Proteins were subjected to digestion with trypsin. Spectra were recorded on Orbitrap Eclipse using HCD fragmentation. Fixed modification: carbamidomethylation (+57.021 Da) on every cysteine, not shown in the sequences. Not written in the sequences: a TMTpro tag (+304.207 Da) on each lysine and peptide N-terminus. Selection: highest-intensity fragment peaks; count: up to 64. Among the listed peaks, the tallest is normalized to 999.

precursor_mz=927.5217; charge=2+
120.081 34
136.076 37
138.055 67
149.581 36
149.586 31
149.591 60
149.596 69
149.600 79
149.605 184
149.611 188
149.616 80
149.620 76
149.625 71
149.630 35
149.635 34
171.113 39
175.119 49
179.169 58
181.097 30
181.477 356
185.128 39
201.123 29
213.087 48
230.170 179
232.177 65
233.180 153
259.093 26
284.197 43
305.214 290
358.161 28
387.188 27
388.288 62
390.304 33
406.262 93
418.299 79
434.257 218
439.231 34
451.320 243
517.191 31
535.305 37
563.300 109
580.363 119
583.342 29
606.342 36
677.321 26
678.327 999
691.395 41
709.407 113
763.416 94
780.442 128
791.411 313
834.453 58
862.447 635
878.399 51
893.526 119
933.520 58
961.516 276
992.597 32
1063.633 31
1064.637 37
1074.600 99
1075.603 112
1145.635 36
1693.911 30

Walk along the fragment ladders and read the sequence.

Precursor neutral mass is 1853.029 Da (m/z 927.5217, charge state 2+).

y ladder, starting at 19.018 for water plus a proton, read from the C-terminus:
y1 451.320: +432.302 = K(+304.21)
y2 580.363: +129.043 = E
y3 709.407: +129.044 = E
y4 780.442: +71.035 = A
y5 893.526: +113.084 = L/I
y6 992.597: +99.071 = V
y7 1063.633: +71.036 = A
From the end of the y ladder to the whole peptide (MH+): 790.40 = a gap of unknown composition

The b series is read from the N-terminus and starts from a proton (1.007):
b1 434.257: +433.250 = E with the terminal +304.21
b2 563.300: +129.043 = E
b3 678.327: +115.027 = D
b4 791.411: +113.084 = L/I
b5 862.447: +71.036 = A
b6 961.516: +99.069 = V
b7 1074.600: +113.084 = L/I
b8 1145.635: +71.035 = A
Subtract the last b ion from the whole peptide (MH+, less water): 690.39 = a gap of unknown composition

For the matched peptide, EEDIAVLAEEK, the calculated mass is 1853.028 Da. These steps cannot tell L from I.

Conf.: 99%
Peak annotations: {"int AV": 171.113, "int IA": 185.128, "int EE": 259.093, "int IAV": 284.197, "whole tag": 305.214, "int EDI": 358.161, "a1": 406.262, "b1": 434.257, "y1": 451.320, "a2": 535.305, "b2": 563.300, "y2": 580.363, "b3": 678.327, "y3-H2O": 691.395, "y3": 709.407, "y4-NH3": 763.416, "y4": 780.442, "b4": 791.411, "a5": 834.453, "b5": 862.447, "y5": 893.526, "a6": 933.520, "b6": 961.516, "y6": 992.597, "y7": 1063.633, "y7 13C": 1064.637, "b7": 1074.600, "b7 13C": 1075.603, "b8": 1145.635}